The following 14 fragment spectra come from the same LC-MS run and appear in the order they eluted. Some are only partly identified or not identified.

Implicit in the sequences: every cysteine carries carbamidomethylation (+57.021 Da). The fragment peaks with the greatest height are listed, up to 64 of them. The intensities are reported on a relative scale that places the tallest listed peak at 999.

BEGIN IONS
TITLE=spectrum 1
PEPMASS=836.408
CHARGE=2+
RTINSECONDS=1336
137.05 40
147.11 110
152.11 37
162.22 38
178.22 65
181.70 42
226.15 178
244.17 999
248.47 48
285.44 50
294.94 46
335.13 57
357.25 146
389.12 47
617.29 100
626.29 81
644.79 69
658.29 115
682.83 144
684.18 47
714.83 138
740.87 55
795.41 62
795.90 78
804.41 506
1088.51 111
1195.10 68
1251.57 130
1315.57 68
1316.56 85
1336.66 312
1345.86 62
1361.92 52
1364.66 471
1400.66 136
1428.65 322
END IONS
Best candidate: YGNEEQRM(ox)KYLPK 90%
Intensity explained: 70%; Observed mass: 1670.801 Da; Order not shown by the fragments: Y1-N3, E4-Y10
Peak assignments: 147.11 [y1], 244.17 [y2], 357.25 [y3], 335.13 [b3], 1315.57 [b10], 658.29 [b10++], 1428.65 [b11], 714.83 [b11++], 226.15 [y2-H2O], 1088.51 [b9-CH4SO], 1251.57 [b10-CH4SO], 1364.66 [b11-CH4SO], 1400.66 [a11], 804.41 [p-CH4SO++], 1316.56 [b10 13C]

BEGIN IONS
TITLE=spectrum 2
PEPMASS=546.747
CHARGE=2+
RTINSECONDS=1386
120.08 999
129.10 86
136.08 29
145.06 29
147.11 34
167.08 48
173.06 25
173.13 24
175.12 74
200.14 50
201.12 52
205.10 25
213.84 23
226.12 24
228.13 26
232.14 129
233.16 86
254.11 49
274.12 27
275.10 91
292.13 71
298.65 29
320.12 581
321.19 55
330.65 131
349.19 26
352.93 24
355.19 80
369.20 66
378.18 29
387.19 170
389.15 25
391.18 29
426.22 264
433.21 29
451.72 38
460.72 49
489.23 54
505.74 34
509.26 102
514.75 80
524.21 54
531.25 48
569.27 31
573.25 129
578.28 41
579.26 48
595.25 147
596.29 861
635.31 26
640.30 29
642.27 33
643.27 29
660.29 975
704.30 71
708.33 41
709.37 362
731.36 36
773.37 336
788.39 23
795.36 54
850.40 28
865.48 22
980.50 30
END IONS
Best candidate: DGFISM(ox)GHGR 99%
Intensity explained: 80%; Observed mass: 1091.479 Da; Order not shown by the fragments: none
Peak assignments: 175.12 [y1], 232.14 [y2], 369.20 [y3], 426.22 [y4], 573.25 [y5], 660.29 [y6], 330.65 [y6++], 773.37 [y7], 387.19 [y7++], 460.72 [y8++], 489.23 [y9++], 173.06 [b2], 320.12 [b3], 433.21 [b4], 509.26 [y5-CH4SO], 596.29 [y6-CH4SO], 642.27 [y6-H2O], 643.27 [y6-NH3], 298.65 [y6-CH4SO++], 709.37 [y7-CH4SO], 355.19 [y7-CH4SO++], 378.18 [y7-H2O++], 451.72 [y8-H2O++], 145.06 [a2], 292.13 [a3], 514.75 [p-CH4SO++], 173.13 [internal-IS-CO], 201.12 [internal-IS], 205.10 [internal-GF], 120.08 [imm. F]

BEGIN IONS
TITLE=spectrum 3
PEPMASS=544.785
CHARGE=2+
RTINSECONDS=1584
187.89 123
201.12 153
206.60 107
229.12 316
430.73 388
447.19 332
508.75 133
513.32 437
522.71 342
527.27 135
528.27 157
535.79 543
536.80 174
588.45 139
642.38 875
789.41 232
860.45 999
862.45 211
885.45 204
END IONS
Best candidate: VEAM(ox)PVLEGK 90%
Intensity explained: 67%; Observed mass: 1087.555 Da; Order not shown by the fragments: V1-E2, P5-E8, G9-K10
Peak assignments: 642.38 [y6], 789.41 [y7], 860.45 [y8], 430.73 [y8++], 229.12 [b2], 447.19 [b4], 885.45 [b8], 201.12 [a2], 535.79 [p-H2O++]

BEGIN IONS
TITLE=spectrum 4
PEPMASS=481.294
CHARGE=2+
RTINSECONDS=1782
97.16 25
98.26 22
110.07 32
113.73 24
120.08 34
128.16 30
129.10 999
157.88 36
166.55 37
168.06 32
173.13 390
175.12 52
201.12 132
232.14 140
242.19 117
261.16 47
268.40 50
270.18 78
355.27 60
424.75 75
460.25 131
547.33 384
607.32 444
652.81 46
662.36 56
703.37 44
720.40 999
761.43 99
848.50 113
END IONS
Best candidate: IKLFVEGR 99%
Intensity explained: 48%; Observed mass: 960.573 Da; Order not shown by the fragments: V5-E6
Peak assignments: 175.12 [y1], 232.14 [y2], 460.25 [y4], 607.32 [y5], 720.40 [y6], 848.50 [y7], 424.75 [y7++], 242.19 [b2], 355.27 [b3], 703.37 [y6-NH3], 261.16 [internal-LF], 120.08 [imm. F]

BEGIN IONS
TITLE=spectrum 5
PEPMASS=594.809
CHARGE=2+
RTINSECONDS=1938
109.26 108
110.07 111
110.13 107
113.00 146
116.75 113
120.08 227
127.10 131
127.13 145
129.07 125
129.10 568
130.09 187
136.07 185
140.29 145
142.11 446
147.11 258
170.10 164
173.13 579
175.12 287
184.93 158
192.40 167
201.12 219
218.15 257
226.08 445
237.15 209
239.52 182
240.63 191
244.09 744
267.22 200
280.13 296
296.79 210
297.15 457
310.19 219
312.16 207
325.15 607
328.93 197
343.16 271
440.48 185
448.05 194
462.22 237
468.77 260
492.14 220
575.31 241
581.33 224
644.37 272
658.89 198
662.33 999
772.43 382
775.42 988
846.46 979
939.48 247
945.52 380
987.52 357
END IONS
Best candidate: ENVALSIDEAK 99%
Intensity explained: 47%; Observed mass: 1187.603 Da; Order not shown by the fragments: E1-N2, D8-E9
Peak assignments: 147.11 [y1], 218.15 [y2], 462.22 [y4], 575.31 [y5], 662.33 [y6], 775.42 [y7], 846.46 [y8], 945.52 [y9], 244.09 [b2], 343.16 [b3], 129.10 [y1-H2O], 130.09 [y1-NH3], 201.12 [y2-NH3], 226.08 [b2-H2O], 325.15 [b3-H2O]

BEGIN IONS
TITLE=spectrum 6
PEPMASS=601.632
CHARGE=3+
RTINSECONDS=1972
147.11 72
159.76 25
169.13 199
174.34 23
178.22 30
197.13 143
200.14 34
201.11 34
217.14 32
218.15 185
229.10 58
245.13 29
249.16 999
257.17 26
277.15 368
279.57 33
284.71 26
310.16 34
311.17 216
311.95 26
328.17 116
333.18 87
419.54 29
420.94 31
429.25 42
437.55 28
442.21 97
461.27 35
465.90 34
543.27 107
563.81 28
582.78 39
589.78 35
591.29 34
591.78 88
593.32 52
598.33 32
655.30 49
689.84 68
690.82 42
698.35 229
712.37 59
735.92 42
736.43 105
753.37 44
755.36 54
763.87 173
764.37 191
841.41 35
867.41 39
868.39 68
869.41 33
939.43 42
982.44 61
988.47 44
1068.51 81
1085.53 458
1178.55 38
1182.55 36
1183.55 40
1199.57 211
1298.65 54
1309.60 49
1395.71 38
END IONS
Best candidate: YIMPVNPFENHKDAK 99%
Intensity explained: 82%; Observed mass: 1801.874 Da; Order not shown by the fragments: Y1-I2
Peak assignments: 147.11 [y1], 218.15 [y2], 333.18 [y3], 461.27 [y4], 598.33 [y5], 712.37 [y6], 841.41 [y7], 988.47 [y8], 1085.53 [y9], 543.27 [y9++], 1199.57 [y10], 1298.65 [y11], 1395.71 [y12], 698.35 [y12++], 465.90 [y12+++], 763.87 [y13++], 277.15 [b2], 200.14 [y2-H2O], 1068.51 [y9-NH3], 1182.55 [y10-NH3], 591.29 [y10-H2O++], 591.78 [y10-NH3++], 689.84 [y12-NH3++], 755.36 [y13-NH3++], 249.16 [a2], 169.13 [internal-PV-CO], 197.13 [internal-PV], 201.11 [internal-MP-CO], 217.14 [internal-IM-CO], 229.10 [internal-MP], 245.13 [internal-IM], 311.17 [internal-PVN], 328.17 [internal-MPV], 442.21 [internal-MPVN], 753.37 [internal-PFENHK], 764.37 [y13++ 13C], 1183.55 [y10-NH3 13C]

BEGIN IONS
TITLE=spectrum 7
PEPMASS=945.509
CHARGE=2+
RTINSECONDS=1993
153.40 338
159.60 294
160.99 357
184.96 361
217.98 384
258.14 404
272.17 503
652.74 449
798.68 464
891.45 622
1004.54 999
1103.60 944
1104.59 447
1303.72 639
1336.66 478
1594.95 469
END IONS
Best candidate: EKLDTSLVISAEETAKR 90%
Intensity explained: 44%; Observed mass: 1889.003 Da; Order not shown by the fragments: E1-K2, L3-T5, S6-L7, S10-R17
Peak assignments: 891.45 [y8], 1004.54 [y9], 1103.60 [y10], 1303.72 [y12], 258.14 [b2]

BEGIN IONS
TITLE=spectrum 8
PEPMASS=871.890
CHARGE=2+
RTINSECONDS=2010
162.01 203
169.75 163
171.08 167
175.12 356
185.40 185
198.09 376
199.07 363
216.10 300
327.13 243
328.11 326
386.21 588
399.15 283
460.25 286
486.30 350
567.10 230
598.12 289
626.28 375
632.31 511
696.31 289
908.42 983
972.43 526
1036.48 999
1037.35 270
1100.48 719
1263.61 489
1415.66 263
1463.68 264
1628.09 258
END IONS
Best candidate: QSEANIQFEYM(ox)PNR 90%
Intensity explained: 73%; Observed mass: 1741.765 Da; Order not shown by the fragments: Q1-S2, E3-I6, F8-E9, Y10-M11, P12-N13
Peak assignments: 175.12 [y1], 386.21 [y3], 696.31 [y5], 972.43 [y7], 1100.48 [y8], 216.10 [b2], 632.31 [y5-CH4SO], 908.42 [y7-CH4SO], 1036.48 [y8-CH4SO], 1263.61 [y10-CH4SO], 198.09 [b2-H2O], 199.07 [b2-NH3], 327.13 [b3-H2O], 328.11 [b3-NH3], 399.15 [b4-NH3], 626.28 [b6-NH3]

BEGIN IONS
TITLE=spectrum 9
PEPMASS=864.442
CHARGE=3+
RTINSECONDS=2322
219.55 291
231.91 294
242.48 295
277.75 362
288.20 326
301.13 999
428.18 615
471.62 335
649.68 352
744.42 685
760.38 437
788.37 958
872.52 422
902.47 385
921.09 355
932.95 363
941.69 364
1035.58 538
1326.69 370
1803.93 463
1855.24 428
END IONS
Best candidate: HYLM(ox)NIPTNDIDLYKAQGVELK 60%
Observed mass: 2590.304 Da
Peak assignments: 744.42 [y7], 872.52 [y8], 1035.58 [y9], 1803.93 [y16], 902.47 [y16++], 301.13 [b2], 788.37 [b6], 760.38 [a6], 428.18 [internal-PTND]

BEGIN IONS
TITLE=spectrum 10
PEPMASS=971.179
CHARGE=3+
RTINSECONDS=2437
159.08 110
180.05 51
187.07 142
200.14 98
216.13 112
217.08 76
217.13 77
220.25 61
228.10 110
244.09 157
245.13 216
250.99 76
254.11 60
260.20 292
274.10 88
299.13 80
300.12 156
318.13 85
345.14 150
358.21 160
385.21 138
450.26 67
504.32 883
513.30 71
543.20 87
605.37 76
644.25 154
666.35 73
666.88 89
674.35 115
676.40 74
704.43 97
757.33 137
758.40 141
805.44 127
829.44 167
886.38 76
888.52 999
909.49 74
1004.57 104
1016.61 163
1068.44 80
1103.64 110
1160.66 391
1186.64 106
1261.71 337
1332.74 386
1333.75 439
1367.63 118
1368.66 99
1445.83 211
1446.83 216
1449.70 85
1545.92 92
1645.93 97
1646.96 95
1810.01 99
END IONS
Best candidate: ADGTSETIEAKYTVIATGSKPSSLPFIK 99%
Intensity explained: 76%; Observed mass: 2910.515 Da; Order not shown by the fragments: A1-D2, S5-E9, A10-T13, P21-S22, S23-L24, P25-F26, I27-K28
Peak assignments: 260.20 [y2], 504.32 [y4], 704.43 [y6], 888.52 [y8], 1016.61 [y9], 1103.64 [y10], 1160.66 [y11], 1261.71 [y12], 1332.74 [y13], 666.88 [y13++], 1445.83 [y14], 1004.57 [y19++], 187.07 [b2], 244.09 [b3], 345.14 [b4], 1367.63 [b13], 543.20 [b6-H2O], 644.25 [b7-H2O], 757.33 [b8-H2O], 886.38 [b9-H2O], 159.08 [a2], 200.14 [internal-AK], 216.13 [internal-SK], 217.08 [internal-SE], 217.13 [internal-PF-CO], 245.13 [internal-PF], 274.10 [internal-DGT], 300.12 [internal-TSE-H2O], 318.13 [internal-TSE], 358.21 [internal-LPF], 385.21 [internal-PSSL], 1333.75 [y13 13C], 1446.83 [y14 13C]

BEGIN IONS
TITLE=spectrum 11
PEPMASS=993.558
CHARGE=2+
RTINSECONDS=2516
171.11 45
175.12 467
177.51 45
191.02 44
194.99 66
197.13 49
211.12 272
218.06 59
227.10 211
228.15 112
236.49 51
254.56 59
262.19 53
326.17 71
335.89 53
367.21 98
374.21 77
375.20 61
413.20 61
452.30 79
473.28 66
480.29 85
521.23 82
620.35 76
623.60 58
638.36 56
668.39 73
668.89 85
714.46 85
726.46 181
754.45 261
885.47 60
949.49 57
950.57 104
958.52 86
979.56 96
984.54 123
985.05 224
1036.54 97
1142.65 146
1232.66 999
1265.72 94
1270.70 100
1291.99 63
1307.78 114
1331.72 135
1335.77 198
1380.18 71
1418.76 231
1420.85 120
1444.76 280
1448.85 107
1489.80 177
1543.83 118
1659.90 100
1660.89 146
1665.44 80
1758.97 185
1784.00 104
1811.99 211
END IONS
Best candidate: ARVGLASVPVSLNAIYAER 99%
Intensity explained: 68%; Observed mass: 1985.101 Da; Order not shown by the fragments: A1-R2, G4-L5, P9-V10, S11-A14, A17-E18
Peak assignments: 175.12 [y1], 375.20 [y3], 1036.54 [y9], 1232.66 [y11], 1331.72 [y12], 1418.76 [y13], 1489.80 [y14], 1659.90 [y16], 1758.97 [y17], 228.15 [b2], 754.45 [b8], 950.57 [b10], 1335.77 [b14], 668.39 [b14++], 1448.85 [b15], 1811.99 [b18], 521.23 [y4-NH3], 211.12 [b2-NH3], 367.21 [b4-NH3], 480.29 [b5-NH3], 638.36 [b7-NH3], 726.46 [a8], 1307.78 [a14], 1420.85 [a15], 1784.00 [a18], 984.54 [p-H2O++], 985.05 [p-NH3++], 171.11 [internal-GL], 197.13 [internal-VP], 668.89 [b14++ 13C], 1660.89 [y16 13C]
Probable co-eluting peptide: GCPEVSSQALEDLKVQAR/2 at m/z 993.99, with 218.06 [b2], 374.21 [y3], 473.28 [y4], 714.46 [y6], 958.52 [y8], 1142.65 [y10], 1270.70 [y11], 1444.76 [y13], 1543.83 [y14]

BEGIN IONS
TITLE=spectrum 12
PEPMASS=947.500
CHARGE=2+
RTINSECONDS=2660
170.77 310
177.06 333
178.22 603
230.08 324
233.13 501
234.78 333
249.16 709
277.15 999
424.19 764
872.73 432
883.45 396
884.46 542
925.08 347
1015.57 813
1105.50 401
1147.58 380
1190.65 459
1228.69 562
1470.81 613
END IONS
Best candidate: LYM(ox)IENVNTLNDVVIK 90%
Intensity explained: 45%; Observed mass: 1892.985 Da; Order not shown by the fragments: L1-Y2, I4-E5, N6-V7, N8-K16
Peak assignments: 1015.57 [y9], 1228.69 [y11], 1470.81 [y13], 277.15 [b2], 424.19 [b3], 249.16 [a2]

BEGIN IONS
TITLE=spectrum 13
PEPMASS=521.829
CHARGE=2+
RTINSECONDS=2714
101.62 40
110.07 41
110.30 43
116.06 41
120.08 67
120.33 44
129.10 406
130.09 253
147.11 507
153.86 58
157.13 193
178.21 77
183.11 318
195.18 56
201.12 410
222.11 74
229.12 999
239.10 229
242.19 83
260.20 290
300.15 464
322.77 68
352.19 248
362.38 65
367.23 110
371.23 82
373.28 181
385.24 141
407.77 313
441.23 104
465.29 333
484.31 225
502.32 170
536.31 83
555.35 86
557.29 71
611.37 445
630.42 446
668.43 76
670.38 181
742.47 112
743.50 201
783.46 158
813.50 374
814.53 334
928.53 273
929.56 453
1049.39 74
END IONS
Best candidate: LDAIKEILK 99%
Intensity explained: 64%; Observed mass: 1041.643 Da; Order not shown by the fragments: none
Peak assignments: 147.11 [y1], 260.20 [y2], 373.28 [y3], 502.32 [y4], 630.42 [y5], 743.50 [y6], 814.53 [y7], 407.77 [y7++], 929.56 [y8], 465.29 [y8++], 229.12 [b2], 300.15 [b3], 670.38 [b6], 783.46 [b7], 129.10 [y1-H2O], 130.09 [y1-NH3], 242.19 [y2-H2O], 484.31 [y4-H2O], 201.12 [a2], 371.23 [internal-IKE]

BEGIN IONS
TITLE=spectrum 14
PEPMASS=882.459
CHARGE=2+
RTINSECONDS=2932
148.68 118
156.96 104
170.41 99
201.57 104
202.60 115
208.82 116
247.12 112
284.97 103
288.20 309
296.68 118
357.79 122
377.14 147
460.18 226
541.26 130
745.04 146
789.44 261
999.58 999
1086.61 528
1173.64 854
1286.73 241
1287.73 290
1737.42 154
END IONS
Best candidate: FDNTLSSPLSTIAEIR 90%
Intensity explained: 71%; Observed mass: 1762.903 Da; Order not shown by the fragments: F1-N3, P8-L9, S10-E14, I15-R16
Peak assignments: 288.20 [y2], 789.44 [y7], 999.58 [y9], 1086.61 [y10], 1173.64 [y11], 1286.73 [y12], 377.14 [b3], 460.18 [b4-H2O], 1287.73 [y12 13C]

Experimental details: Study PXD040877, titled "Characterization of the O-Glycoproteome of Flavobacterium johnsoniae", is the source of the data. The sample was obtained from Flavobacterium johnsoniae UW101. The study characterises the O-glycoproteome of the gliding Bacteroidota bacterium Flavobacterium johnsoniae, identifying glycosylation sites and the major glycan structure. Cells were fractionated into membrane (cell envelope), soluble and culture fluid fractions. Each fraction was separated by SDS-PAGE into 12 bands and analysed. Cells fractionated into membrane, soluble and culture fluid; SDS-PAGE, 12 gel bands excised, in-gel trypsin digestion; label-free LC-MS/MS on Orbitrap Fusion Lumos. Sample details: strain: UW101; extract: SDS-PAGE gel bands, trypsin digest. Proteins were proteolysed with trypsin. The mass spectrometer was Orbitrap Fusion Lumos.